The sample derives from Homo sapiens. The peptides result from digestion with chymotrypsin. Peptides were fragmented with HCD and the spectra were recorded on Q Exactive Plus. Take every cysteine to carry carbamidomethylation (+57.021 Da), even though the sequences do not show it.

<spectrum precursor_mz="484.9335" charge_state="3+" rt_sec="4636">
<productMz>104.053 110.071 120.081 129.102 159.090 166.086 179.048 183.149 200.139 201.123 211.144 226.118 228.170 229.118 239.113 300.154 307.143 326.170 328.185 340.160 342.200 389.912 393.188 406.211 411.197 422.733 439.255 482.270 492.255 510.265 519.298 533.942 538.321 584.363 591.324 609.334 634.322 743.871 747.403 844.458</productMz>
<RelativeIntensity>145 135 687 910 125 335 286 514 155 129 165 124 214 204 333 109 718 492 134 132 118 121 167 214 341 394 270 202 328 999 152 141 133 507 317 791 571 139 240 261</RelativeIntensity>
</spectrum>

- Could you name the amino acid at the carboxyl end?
  Cysteine (C).

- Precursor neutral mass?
  Using (m/z − 1.00728) × 3, the mass is 1451.779 Da.

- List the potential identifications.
  THTAVVPLDLVKC
Probability correct: 99%

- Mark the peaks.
  y1 +C at 179.048; y2 +K at 307.143; y3 +V at 406.211; y4 +L at 519.298; y5 +D at 634.322; y6 +L at 747.403; y7 +P at 844.458; y7^2+ at 422.733; b2 +TH at 239.113; b3 +T at 340.160; b4 +A at 411.197; b5 +V at 510.265; b6 +V at 609.334; b4-H2O at 393.188; b5-H2O at 492.255; b6-H2O at 591.324; a5 at 482.270; int PL-CO at 183.149; int LD-CO at 201.123; int PL at 211.144; int VK at 228.170; int LD at 229.118; int PLD at 326.170; int DLV at 328.185; int LDL at 342.200; int PLDL at 439.255; int PLDLV at 538.321; H immonium at 110.071